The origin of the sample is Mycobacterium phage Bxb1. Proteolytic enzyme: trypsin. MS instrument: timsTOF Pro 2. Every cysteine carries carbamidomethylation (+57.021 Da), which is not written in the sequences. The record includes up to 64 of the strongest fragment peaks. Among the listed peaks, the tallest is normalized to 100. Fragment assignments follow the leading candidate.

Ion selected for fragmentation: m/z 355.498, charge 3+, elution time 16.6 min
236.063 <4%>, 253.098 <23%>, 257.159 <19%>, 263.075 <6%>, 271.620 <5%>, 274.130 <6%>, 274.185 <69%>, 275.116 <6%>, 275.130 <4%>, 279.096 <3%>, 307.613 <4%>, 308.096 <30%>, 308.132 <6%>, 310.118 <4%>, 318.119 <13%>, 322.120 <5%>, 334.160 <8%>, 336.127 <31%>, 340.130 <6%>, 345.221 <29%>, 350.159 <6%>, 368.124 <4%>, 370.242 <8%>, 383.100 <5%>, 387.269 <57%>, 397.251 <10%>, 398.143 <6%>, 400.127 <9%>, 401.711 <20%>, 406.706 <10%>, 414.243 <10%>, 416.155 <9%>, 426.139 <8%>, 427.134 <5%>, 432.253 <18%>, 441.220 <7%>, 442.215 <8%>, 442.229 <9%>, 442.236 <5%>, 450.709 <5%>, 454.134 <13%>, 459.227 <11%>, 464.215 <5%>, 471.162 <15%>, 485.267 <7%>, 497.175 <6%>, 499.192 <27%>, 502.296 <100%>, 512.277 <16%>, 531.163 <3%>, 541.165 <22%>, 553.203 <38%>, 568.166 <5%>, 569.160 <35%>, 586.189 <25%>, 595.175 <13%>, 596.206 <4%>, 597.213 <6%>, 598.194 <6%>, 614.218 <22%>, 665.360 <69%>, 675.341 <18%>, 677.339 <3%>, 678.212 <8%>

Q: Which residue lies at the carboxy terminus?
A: Arginine, symbol R.

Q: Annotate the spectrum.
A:
257.159 → y2-NH3
274.185 → y2
336.127 → b3-CH4SO
370.242 → y3-NH3
387.269 → y3
400.127 → b3
401.711 → y6^2+
416.155 → internal DHY
450.709 → y7-NH3^2+
459.227 → y7^2+
485.267 → y4-NH3
499.192 → b4-CH4SO
502.296 → y4
614.218 → b5-CH4SO
665.360 → y5
678.212 → b5

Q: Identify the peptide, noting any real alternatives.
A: M[Oxidation]DHYDIVR (prob. 99%)